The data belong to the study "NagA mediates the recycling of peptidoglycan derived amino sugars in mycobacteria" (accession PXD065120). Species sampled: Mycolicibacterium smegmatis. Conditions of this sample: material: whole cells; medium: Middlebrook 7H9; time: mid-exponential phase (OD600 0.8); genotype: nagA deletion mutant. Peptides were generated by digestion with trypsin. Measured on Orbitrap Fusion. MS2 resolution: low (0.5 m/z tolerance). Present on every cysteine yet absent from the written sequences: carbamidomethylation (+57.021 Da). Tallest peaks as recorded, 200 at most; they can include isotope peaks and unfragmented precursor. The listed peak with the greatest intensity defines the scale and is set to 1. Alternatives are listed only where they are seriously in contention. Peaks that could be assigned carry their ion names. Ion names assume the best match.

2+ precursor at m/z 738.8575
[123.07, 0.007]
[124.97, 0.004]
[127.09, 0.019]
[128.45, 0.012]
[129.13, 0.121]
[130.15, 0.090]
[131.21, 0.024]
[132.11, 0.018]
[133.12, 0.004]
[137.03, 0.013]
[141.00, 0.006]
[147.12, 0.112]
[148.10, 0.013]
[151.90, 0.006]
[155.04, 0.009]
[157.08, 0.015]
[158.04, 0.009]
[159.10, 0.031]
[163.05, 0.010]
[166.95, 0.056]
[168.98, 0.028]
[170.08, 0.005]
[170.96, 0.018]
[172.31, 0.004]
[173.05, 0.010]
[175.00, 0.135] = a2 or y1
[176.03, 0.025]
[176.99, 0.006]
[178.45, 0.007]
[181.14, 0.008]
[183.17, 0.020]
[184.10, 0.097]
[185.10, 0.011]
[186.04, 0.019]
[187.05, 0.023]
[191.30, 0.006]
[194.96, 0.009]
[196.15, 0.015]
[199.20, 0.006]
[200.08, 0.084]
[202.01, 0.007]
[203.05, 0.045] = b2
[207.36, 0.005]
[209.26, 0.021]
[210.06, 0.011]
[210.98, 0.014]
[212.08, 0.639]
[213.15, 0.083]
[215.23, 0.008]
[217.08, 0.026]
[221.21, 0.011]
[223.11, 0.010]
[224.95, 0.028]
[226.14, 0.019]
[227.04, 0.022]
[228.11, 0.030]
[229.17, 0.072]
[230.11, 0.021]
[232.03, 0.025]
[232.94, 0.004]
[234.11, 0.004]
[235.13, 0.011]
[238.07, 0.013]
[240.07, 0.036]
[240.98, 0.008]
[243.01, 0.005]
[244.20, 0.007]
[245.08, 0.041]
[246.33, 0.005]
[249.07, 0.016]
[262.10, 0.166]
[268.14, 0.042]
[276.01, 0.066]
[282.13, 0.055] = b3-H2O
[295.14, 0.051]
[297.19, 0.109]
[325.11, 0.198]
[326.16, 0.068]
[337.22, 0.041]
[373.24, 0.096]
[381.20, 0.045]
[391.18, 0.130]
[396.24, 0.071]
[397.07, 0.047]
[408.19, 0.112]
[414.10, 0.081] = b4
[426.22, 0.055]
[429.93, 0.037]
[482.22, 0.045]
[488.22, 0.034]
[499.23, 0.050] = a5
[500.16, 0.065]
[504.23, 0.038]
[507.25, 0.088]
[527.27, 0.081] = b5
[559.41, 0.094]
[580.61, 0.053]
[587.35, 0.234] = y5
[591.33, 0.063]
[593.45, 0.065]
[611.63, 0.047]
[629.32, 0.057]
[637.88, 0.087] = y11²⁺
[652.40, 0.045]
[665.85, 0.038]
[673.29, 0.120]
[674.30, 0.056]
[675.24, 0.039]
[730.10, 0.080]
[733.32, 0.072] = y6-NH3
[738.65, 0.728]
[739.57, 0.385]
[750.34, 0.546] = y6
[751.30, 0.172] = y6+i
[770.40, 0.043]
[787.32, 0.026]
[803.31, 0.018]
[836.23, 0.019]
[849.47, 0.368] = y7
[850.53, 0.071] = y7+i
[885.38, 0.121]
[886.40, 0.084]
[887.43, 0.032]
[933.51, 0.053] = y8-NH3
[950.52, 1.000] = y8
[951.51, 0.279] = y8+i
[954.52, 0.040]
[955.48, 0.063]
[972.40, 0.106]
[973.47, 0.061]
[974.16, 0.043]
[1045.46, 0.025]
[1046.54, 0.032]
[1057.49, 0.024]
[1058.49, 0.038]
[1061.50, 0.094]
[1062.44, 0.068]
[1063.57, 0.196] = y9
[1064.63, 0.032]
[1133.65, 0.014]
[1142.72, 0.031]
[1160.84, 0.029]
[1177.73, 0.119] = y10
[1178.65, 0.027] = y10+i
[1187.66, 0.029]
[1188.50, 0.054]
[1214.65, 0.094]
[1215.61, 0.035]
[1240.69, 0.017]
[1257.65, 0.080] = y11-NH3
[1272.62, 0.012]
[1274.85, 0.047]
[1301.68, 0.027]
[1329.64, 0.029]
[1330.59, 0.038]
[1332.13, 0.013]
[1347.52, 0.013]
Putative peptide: SDPNITVYSSHTR
Probability: 99%
Modifications: none | Theoretical neutral mass: 1475.7005 Da | Precursor mass error: -0.0 ppm | Matched intensity: 35% | Cleavages seen: 7 of 12 | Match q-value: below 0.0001 | Source protein: Pyridine nucleotide-disulfide oxidoreductase dimerization region (gorA, I7G0D4) | Neutral mass: 1475.700 Da | Order taken from the database: S1-D2, S9-R13